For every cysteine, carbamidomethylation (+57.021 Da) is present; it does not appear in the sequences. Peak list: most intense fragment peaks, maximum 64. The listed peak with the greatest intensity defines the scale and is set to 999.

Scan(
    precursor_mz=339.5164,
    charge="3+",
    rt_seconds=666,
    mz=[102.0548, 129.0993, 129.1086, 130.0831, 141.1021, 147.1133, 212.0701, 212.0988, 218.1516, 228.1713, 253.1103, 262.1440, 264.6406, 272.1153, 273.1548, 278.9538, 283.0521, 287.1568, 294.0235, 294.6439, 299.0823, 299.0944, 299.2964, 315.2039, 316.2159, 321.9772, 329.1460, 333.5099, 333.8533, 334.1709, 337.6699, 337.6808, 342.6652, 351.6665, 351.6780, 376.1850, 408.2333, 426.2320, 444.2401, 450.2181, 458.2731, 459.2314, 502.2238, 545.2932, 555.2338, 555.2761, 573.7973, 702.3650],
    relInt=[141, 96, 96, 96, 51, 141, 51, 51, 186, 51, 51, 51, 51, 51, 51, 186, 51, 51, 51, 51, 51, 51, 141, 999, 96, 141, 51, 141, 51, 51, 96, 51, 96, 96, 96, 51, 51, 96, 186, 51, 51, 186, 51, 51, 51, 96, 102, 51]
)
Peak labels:
ion	m/z
y1 +K	147.1133
y2 +A	218.1516
y3 +P	315.2039
y4 +E	444.2401
y5 +T	545.2932
y5^2	273.1548
y6^2 +E	337.6699
y8^2 +KD	459.2314
b2 +VK	228.1713
b5^2 +DET	287.1568
b6^2 +E	351.6665
y1-H2O	129.0993
y1-NH3	130.0831
y4-H2O	426.2320
y5-NH3^2	264.6406
y8-H2O^2	450.2181
b5-H2O	555.2761
b6-H2O^2	342.6652
precursor-H2O^3	333.5099
immonium E	102.0548
ID: VKDETEPAK - 99%
Calculated mass: 1015.5186 Da; Intensity explained: 61%; Bonds covered: 8 of 8; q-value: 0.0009; Measured neutral mass: 1015.527 Da; Residues the ladder does not order: none

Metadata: Origin (species): Vitis vinifera. Experimental condition: material: leaf apoplastic fluid; extract: apoplastic proteins, methanol/ammonium acetate precipitated, in-gel trypsin digest. Protease used: trypsin. The mass spectrometer used for acquisition was TripleTOF 6600.